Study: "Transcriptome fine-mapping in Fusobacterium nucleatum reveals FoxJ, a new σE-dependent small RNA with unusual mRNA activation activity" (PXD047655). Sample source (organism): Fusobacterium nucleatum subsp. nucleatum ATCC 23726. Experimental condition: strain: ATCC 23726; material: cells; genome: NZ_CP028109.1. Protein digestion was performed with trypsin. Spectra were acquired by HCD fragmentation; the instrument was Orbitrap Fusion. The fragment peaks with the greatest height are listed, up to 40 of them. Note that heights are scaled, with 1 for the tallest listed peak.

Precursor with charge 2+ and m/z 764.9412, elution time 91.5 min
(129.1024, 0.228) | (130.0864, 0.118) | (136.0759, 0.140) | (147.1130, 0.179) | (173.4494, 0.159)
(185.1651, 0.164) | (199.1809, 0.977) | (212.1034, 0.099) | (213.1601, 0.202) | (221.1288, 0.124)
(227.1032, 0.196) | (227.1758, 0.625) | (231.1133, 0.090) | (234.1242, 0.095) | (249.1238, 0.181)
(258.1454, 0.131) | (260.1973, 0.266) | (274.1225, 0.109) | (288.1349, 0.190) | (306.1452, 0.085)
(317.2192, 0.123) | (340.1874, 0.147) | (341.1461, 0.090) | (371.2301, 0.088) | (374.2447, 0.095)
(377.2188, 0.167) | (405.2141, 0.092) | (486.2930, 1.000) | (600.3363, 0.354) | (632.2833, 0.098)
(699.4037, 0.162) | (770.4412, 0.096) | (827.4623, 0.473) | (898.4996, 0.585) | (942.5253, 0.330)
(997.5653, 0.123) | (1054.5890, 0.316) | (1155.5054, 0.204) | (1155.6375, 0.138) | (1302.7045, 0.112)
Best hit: IIFTGVAGAVNPEIK
Estimated probability: 99%
Next best: none
Modified residues: none
Monoisotopic mass: 1527.8661 Da
Precursor error: +1.2 ppm
Cleavages seen: 12 of 14
Protein's organism: Fusobacterium nucleatum
Observed mass: 1527.868 Da
Annotated peaks: 129.1024 y1-H2O, 130.0864 y1-NH3, 147.1130 y1, 199.1809 a2, 212.1034 NP internal, 221.1288 FT-CO internal, 227.1032 PE internal, 227.1758 b2, 231.1133 FT-H2O internal, 249.1238 FT internal, 258.1454 TGV internal, 260.1973 y2, 288.1349 FTG-H2O internal, 306.1452 FTG internal, 340.1874 PEI internal, 341.1461 NPE internal, 371.2301 y3-H2O, 374.2447 b3, 405.2141 FTGV internal, 486.2930 y4, 600.3363 y5, 699.4037 y6, 770.4412 y7, 827.4623 y8, 898.4996 y9, 997.5653 y10, 1054.5890 y11, 1155.6375 y12, 1302.7045 y13